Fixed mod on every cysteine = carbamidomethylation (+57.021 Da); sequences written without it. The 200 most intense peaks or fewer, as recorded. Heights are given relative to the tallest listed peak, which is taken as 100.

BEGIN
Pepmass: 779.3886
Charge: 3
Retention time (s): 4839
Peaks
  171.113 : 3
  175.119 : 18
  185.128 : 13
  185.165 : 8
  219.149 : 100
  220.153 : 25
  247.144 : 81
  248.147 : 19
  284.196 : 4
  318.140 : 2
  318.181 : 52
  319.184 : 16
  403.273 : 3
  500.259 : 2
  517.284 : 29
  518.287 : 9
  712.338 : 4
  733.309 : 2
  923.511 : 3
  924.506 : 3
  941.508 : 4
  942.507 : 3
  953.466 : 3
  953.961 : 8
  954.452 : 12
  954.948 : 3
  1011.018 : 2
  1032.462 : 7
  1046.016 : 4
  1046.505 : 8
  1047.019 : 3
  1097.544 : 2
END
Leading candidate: FVAIGDSFTEGVGDVLPDGRER
How sure: 0.90
Other candidates: nothing close
Chemical formula: C102H158N28O35
Calculated monoisotopic mass: 2335.1444 Da
Cleavages seen: 5 of 21
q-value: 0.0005
Neutral mass: 2335.144 Da
Order not fixed by the main ion series: F1-V2, I4-D14, V15-D18, G19-E21
Interpreted peaks:
mz,ion
175.119,y(1)
517.284,y(4)
941.508,y(8)
247.144,b(2)
318.181,b(3)
500.259,y(4)-NH3
712.338,y(6)-NH3
923.511,y(8)-H2O
219.149,a(2)
171.113,internal-VA
185.128,internal-AI
284.196,internal-VAI
220.153,a(2) isotope
248.147,b(2) isotope
319.184,b(3) isotope
518.287,y(4) isotope
942.507,y(8) isotope

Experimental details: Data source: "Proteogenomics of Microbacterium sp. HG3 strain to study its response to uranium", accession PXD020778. Species sampled: Microbacterium sp. Conditions of this sample: strain: HG3. The peptides result from digestion with trypsin. Source instrument: Q Exactive HF.